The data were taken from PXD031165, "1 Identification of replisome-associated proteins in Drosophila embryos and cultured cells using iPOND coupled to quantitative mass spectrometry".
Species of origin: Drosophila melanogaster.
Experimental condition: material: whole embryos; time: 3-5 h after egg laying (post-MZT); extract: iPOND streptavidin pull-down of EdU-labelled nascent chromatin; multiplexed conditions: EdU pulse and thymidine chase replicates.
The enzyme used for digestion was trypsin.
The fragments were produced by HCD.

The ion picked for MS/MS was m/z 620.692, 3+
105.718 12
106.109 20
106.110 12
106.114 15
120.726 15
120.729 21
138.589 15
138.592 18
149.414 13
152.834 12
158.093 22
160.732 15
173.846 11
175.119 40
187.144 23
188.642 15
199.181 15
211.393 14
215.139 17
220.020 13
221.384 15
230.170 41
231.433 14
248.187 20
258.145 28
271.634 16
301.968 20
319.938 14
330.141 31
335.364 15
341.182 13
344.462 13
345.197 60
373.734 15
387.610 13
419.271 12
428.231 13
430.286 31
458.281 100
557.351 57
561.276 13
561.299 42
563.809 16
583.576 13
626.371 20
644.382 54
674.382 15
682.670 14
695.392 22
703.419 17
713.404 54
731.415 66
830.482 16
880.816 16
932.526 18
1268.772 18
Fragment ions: y1+ +R 175.119, y5+ 561.299, y6+ +L 674.382, b1+ +[+229.1629]-D 345.197, b2+ +L 458.281, b3+ +V 557.351, b4+ +S 644.382, b5+ +S 731.415, b6+ +V 830.482, y1-NH3+ 158.093, y3-NH3+ 330.141, b4-H2O+ 626.371, b5-H2O+ 713.404, a2+ 430.286, a5+ 703.419, int(LT-CO) 187.144, int(LT) 215.139, int(SGL) 258.145, whole tag 230.170
Likeliest peptide: [+229.1629]-DLVSSVVSGLLTIGDR
Confidence: 0.99
Modifications: a TMT 6/10/11-plex tag on the N-terminus | Molecular formula: C78[13C]4H143N20[15N]O27 | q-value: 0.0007 | Measured neutral mass: 1859.054 Da